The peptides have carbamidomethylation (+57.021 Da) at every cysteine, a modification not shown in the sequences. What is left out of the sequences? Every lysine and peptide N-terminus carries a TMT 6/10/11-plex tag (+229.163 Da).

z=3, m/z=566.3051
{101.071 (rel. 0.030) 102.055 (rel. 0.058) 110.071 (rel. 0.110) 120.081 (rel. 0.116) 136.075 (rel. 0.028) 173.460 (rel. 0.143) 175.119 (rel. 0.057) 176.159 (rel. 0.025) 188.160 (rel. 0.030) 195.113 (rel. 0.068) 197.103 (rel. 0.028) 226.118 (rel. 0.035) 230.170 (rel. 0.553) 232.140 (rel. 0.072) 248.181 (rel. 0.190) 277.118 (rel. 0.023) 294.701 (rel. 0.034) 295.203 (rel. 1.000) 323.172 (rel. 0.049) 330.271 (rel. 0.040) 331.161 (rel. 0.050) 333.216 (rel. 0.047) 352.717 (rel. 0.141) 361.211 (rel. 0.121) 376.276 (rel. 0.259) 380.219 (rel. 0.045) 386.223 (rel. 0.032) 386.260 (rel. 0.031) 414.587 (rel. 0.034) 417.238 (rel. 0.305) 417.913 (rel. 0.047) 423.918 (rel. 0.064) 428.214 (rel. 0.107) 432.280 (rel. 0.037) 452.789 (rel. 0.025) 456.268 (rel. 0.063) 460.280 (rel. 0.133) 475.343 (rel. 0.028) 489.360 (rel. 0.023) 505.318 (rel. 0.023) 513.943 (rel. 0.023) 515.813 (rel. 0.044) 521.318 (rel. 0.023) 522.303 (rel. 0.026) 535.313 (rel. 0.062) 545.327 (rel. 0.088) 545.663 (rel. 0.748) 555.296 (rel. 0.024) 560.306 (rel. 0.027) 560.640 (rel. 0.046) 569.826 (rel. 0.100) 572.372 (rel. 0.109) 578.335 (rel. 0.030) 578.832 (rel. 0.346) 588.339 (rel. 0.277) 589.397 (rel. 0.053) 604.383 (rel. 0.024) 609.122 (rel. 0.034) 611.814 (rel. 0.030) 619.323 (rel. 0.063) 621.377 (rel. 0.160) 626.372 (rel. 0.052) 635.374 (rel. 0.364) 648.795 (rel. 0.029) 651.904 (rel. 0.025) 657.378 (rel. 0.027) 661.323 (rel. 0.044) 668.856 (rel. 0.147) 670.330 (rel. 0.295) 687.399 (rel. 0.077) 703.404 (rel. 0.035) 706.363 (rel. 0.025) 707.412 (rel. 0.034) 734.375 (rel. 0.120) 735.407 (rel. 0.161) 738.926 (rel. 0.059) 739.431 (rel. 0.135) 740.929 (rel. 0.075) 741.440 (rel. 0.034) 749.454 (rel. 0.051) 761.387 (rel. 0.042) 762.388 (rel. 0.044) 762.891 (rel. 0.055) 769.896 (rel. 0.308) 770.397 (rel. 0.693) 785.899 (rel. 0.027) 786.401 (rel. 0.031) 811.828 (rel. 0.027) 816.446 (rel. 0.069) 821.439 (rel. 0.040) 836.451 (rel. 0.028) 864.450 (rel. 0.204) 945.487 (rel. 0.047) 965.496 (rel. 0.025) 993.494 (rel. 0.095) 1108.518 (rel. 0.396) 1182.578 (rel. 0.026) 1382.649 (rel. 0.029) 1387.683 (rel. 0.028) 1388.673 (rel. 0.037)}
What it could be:
#1 MVQFEEN(deam)GRK - 90%
Intensity explained: 44%; Cleavages seen: 8 of 9; Observed mass: 1695.893 Da; Order taken from the database: G8-R9
Peak identities:
* 295.203 = y3 2+
* 230.170 = cleaved tag
* 1108.518 = b7
* 417.238 = y5 2+
* 588.339 = b3
* 376.276 = y1
* 864.450 = b5
* 735.407 = b4
* 668.856 = y9 2+
* 352.717 = y4 2+
* 460.280 = b2
* 361.211 = b1
* 120.081 = immonium F
* 572.372 = y3-NH3
* 993.494 = b6
* 687.399 = y4-NH3
* 816.446 = y5-NH3
* 619.323 = y8 2+
* 102.055 = immonium E
* 589.397 = y3
* 333.216 = a1
* 945.487 = y6-NH3
* 560.640 = prec-H2O 3+ 13C
* 661.323 = b9 2+
* 432.280 = a2
* 707.412 = a4
* 101.071 = immonium Q
* 836.451 = a5
* 560.306 = prec-H2O 3+
* 965.496 = a6
* 555.296 = y7 2+

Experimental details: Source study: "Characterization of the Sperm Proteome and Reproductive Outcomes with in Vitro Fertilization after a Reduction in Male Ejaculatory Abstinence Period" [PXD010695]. The origin of the sample is Homo sapiens. Sample conditions: material: sperm from semen; clinical group: normal. The sample was digested using trypsin. Fragmentation: HCD; instrument: Orbitrap Fusion.